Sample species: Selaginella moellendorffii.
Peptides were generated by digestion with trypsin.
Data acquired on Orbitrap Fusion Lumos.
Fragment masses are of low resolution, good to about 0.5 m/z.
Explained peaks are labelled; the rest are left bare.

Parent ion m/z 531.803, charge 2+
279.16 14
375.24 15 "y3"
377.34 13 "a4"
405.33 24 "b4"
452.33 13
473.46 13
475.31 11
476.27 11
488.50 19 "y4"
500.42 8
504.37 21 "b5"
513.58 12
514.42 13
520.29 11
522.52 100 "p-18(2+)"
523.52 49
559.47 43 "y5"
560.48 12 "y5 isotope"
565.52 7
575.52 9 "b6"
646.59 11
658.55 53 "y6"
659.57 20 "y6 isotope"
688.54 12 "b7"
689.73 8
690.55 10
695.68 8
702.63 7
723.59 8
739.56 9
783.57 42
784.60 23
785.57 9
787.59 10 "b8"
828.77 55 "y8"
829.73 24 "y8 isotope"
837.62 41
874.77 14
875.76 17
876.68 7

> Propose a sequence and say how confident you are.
{"SM[Oxidation]GLVALVTR": "near certain, 99%"}

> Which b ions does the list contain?
b4, b5, b6, b7 and b8.

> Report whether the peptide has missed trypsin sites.
Count: 0.

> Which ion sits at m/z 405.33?
The peak at m/z 405.33 comes from b4, that is, the first 4 residues (SMGL), charge 1+.